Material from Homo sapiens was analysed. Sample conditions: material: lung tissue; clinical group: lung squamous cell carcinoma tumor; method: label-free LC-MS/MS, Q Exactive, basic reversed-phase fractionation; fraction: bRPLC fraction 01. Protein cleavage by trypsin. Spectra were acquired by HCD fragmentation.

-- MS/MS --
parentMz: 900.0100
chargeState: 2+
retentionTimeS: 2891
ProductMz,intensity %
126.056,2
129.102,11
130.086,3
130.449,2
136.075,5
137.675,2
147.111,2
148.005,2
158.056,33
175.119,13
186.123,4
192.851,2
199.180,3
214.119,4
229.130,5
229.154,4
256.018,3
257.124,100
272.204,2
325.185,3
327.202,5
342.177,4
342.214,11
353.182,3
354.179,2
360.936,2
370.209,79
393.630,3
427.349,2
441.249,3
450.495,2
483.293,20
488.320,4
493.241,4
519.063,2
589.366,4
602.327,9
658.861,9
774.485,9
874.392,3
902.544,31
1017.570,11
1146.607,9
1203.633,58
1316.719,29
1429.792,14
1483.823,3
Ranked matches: {"(carb)-NVLLLGEDGAGKTSLIR": "probable, 90%"}
Chemical formula: C77H135N23O26
Theoretical neutral mass: 1797.9949 Da
Error: +5.9 ppm
Cleavages seen: 12 of 16
Protein match: Cytoplasmic dynein 1 light intermediate chain 1 (DYNC1LI1, Q9Y6G9)
Residues: 69-85
Order not fixed by the main ion series: G9-A10, G11-K12, S14-I16
Labelled peaks:
257.124 b(2)
370.209 b(3)
1203.633 y(12)
158.056 b(1)
902.544 y(9)
1316.719 y(13)
483.293 b(4)
1429.792 y(14)
175.119 y(1)
1017.570 y(10)
342.214 a(3)
602.327 y(12)++
1146.607 y(11)
774.485 y(7)
658.861 y(13)++
229.130 a(2)
589.366 y(5)
186.123 internal GK
488.320 y(4)
353.182 b(3)-NH3